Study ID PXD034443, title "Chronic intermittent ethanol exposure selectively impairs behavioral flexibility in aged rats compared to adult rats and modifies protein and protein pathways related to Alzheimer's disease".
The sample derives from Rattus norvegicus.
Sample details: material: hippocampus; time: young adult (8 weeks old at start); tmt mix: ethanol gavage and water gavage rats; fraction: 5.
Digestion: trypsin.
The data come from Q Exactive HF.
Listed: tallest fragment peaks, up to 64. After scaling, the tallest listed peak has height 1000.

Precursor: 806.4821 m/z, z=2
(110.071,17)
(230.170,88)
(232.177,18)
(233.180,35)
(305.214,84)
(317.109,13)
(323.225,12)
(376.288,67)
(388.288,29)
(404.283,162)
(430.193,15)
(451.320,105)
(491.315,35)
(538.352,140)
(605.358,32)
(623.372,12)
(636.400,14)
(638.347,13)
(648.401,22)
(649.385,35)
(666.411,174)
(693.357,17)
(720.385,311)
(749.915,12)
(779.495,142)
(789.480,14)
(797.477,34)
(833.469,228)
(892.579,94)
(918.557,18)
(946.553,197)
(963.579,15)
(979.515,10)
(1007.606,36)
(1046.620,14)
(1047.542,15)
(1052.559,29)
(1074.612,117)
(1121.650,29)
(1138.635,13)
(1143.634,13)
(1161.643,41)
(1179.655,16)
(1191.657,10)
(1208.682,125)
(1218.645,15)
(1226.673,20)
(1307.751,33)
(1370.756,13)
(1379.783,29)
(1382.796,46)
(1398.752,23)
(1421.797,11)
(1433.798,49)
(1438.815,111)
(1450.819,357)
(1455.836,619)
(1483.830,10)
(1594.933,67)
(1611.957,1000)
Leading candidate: [TMTpro]-VSNDIIQSK[TMTpro]
Est. probability: 0.99
Lower-ranked matches: none
PTMs: a TMTpro tag on the N-terminus and a TMTpro tag on K9
Molecular formula: C58[13C]14H124N14[15N]4O22
Theoretical neutral mass: 1610.9489 Da
Precursor mass error: +0.5 ppm
Share of listed intensity explained: 65%
Bond coverage: 8 of 8
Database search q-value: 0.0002
From protein: Neural cell adhesion molecule 2 (Ncam2, Q6RKB3)
Residues: 823-831
Taxon: Rattus norvegicus
Residues whose order the peaks leave open: none
Marked peaks: y1 +K[TMTpro] (451.320) | y2 +S (538.352) | y3 +Q (666.411) | y4 +I (779.495) | y5 +I (892.579) | y6 +D (1007.606) | y7 +N (1121.650) | y8 +S (1208.682) | b1 +[TMTpro]-V (404.283) | b2 +S (491.315) | b3 +N (605.358) | b4 +D (720.385) | b5 +I (833.469) | b6 +I (946.553) | b7 +Q (1074.612) | b8 +S (1161.643) | y3-H2O (648.401) | y3-NH3 (649.385) | y8-NH3 (1191.657) | b8-H2O (1143.634) | a1 (376.288) | a6 (918.557) | a7 (1046.620) | precursor-H2O++ (797.477) | precursor (1611.957) | int(SND) (317.109) | int(SNDI) (430.193) | tag ion (305.214)